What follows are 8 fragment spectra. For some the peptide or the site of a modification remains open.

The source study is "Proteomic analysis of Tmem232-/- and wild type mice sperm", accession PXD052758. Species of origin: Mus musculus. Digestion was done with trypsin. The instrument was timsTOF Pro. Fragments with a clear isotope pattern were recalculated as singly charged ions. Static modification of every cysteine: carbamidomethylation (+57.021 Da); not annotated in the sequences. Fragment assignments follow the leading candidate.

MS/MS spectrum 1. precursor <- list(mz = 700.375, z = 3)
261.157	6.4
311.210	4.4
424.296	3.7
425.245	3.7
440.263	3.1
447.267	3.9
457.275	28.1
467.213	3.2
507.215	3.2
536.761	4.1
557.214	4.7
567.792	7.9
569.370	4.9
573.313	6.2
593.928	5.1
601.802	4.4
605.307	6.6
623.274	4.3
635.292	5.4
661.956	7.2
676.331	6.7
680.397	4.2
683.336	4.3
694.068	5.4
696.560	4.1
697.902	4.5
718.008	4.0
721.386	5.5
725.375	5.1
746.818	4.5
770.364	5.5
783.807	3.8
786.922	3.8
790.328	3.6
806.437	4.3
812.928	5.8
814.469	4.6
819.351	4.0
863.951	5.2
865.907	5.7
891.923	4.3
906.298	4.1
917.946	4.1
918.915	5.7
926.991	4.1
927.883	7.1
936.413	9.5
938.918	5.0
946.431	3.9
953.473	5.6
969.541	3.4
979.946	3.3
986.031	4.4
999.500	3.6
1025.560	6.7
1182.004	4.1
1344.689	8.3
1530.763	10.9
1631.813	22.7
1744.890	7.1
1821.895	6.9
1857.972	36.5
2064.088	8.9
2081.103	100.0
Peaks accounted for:
261.16,y2 +NK
457.28,y4 +PV
1344.69,y11
1530.76,y13 +EG
1631.81,y14 +T
1744.89,y15 +L
1857.97,y16 +L
986.03,y17²⁺ +L
569.37,b5
863.95,y15-H2O²⁺
680.40,b6-H2O
812.93,b14-H2O²⁺
Call: QLLLTEGPHLYYVDPVNK
Confidence: 90%
Modified residues: none

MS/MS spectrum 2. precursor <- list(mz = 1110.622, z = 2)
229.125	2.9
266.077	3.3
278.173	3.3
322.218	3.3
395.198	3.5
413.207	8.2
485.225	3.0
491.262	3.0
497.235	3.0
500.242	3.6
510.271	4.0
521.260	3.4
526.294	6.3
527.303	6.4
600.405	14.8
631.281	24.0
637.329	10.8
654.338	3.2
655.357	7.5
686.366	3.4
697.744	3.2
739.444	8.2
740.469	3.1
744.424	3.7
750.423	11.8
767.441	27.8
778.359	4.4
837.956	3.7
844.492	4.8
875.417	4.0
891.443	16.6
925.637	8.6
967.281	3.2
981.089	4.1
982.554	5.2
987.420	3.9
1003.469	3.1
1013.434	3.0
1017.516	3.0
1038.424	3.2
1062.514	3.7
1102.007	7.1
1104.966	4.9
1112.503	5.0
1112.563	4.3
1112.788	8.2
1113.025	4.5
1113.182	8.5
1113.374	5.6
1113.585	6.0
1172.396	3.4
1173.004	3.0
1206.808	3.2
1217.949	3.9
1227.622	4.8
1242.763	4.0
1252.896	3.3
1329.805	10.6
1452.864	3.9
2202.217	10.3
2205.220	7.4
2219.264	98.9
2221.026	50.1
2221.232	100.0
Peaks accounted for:
600.41,y5
925.64,y8 +VLI
1242.76,y11 +TSE
1329.81,y12 +S
981.09,y18²⁺
631.28,b6
778.36,b7 +F
891.44,b8 +L
Call: MQQSGVFLSTSEVLILQLVK
Confidence: 90%
Modified residues: none

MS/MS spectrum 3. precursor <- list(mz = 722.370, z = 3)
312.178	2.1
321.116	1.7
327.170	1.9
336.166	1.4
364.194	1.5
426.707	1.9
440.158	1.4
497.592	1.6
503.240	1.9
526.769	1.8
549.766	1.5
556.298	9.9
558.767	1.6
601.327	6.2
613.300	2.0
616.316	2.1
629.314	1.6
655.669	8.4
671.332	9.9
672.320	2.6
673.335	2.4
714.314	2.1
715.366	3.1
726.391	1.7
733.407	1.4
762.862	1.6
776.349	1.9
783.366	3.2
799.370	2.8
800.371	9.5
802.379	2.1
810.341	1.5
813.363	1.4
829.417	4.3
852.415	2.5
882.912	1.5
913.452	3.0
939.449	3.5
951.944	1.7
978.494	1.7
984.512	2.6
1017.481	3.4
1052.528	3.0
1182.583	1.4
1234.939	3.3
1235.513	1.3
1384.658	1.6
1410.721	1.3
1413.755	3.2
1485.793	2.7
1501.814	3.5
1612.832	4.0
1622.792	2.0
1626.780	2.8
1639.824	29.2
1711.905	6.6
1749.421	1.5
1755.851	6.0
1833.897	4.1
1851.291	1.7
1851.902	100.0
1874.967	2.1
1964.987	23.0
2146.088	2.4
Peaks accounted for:
312.18,y2 +HR
556.30,y4 +IM
671.33,y5 +D
336.17,y5²⁺
800.37,y6 +E
913.45,y7 +L
1384.66,y12
1639.82,y14 +VR
1851.90,y16 +PD
1964.99,y17 +L
655.67,y17³⁺
1622.79,y14-NH3
1833.90,y16-H2O
Call: SLLPDVRPSEASLEDIMHR
Confidence: 99%
Modified residues: none

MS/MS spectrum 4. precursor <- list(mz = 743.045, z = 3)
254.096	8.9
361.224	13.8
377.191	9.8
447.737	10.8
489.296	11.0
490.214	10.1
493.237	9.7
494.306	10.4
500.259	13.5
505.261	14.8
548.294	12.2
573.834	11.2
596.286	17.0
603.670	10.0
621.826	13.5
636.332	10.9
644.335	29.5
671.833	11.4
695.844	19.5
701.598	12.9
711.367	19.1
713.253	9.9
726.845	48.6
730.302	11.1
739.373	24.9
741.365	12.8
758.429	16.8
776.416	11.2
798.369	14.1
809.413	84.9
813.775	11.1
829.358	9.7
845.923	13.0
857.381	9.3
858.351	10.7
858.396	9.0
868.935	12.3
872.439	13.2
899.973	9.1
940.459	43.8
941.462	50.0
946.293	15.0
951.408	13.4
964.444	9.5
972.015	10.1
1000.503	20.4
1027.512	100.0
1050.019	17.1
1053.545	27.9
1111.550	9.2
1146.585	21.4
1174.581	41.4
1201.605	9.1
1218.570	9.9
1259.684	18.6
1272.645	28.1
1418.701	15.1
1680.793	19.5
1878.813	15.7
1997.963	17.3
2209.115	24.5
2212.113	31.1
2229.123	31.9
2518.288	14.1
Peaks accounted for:
809.41,y7
726.85,y12²⁺
1680.79,y14 +VE
1997.96,y17 +AFV
1050.02,y18²⁺ +T
1027.51,b9
1174.58,b10 +F
644.34,b11²⁺ +I
1418.70,b12 +M
447.74,b8-H2O²⁺
505.26,b9-H2O²⁺
1146.59,a10
Call: KTAFVVEHDFIMATYLADR
Confidence: 90%
Modified residues: none

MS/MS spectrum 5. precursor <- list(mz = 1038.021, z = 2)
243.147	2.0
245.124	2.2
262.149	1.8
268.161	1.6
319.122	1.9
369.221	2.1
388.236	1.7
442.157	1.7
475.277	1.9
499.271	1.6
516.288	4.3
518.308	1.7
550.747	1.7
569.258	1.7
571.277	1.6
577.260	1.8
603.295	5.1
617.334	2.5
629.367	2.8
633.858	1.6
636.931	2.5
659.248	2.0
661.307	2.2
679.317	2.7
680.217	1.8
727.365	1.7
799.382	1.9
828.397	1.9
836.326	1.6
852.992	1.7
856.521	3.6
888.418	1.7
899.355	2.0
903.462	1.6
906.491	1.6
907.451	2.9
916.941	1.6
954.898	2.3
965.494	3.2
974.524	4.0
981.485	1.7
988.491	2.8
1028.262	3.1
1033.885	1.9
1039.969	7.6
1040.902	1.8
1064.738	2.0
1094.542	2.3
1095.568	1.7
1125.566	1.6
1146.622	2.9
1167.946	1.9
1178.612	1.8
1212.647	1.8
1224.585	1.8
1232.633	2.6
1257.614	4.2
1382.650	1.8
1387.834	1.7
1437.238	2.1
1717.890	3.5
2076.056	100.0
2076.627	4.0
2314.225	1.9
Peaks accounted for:
369.22,y3 +PPR
516.29,y4 +F
629.37,y5 +L
906.49,y7 +YN
1094.54,y9 +ST
1257.61,y10 +Y
981.49,b8
499.27,y4-NH3
Call: LQFSNDIYSTYNLFPPR
Confidence: 90%
Modified residues: none

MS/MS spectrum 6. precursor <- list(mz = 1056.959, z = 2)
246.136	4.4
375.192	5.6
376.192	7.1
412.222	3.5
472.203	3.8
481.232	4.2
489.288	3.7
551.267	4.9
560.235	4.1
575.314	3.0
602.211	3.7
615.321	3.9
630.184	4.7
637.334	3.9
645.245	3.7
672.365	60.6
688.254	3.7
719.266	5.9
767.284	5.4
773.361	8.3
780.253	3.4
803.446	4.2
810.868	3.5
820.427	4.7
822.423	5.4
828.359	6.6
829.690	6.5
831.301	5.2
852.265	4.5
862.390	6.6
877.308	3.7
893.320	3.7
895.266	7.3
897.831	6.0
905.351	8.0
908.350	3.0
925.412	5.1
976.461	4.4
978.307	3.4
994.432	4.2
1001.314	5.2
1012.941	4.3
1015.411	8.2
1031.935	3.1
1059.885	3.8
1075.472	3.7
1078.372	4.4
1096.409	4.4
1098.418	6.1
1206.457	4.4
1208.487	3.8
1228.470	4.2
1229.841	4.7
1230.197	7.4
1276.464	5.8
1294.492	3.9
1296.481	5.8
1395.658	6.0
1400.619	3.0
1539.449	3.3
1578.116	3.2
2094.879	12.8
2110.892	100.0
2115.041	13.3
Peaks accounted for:
375.19,y3 +NNK
575.31,y5 +SL
672.37,y6 +P
719.27,b6
893.32,b8 +SS
1294.49,b12
1078.37,b10-NH3
1276.46,b12-H2O
Call: SENLDCSSDSQAFPSLNNK
Confidence: 90%
Modified residues: only the fixed ones

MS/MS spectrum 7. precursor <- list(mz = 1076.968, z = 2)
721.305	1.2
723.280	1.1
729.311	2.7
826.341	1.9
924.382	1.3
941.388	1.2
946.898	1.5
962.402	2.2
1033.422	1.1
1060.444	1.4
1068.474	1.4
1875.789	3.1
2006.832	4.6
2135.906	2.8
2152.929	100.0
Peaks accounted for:
962.40,y7
946.90,y15²⁺
729.31,b6
941.39,b8 +PD
1875.79,b15
2006.83,b16 +M
924.38,b8-NH3
1060.44,b9-H2O
1068.47,prec-NH3²⁺
2152.93,prec
Call: FIGNCHPDHLHCCINMK
Confidence: 90%
Modified residues: only the fixed ones

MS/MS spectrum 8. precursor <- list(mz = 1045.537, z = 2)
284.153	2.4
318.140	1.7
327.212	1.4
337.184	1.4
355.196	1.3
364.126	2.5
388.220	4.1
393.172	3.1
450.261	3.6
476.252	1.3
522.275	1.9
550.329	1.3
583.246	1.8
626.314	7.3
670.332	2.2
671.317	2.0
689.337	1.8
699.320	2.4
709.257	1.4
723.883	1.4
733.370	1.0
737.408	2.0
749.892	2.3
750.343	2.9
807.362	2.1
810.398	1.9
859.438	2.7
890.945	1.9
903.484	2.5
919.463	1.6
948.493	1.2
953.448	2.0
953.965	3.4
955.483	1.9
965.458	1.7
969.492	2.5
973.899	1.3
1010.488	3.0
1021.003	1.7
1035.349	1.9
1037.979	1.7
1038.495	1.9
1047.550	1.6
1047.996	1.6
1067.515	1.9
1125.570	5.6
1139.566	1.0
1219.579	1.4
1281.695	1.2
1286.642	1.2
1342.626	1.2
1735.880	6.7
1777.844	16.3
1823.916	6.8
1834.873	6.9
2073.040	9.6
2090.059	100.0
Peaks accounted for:
450.26,y4
737.41,y7 +TSV
1735.88,y18
355.20,b4
626.31,b7 +PSS
810.40,b9 +PS
723.88,y15-H2O²⁺
859.44,y18-H2O²⁺
337.18,b4-H2O
948.49,b11-H2O
2090.06,prec
Call: APVSPSSPSGVSSVNTSVTTTK
Confidence: 60%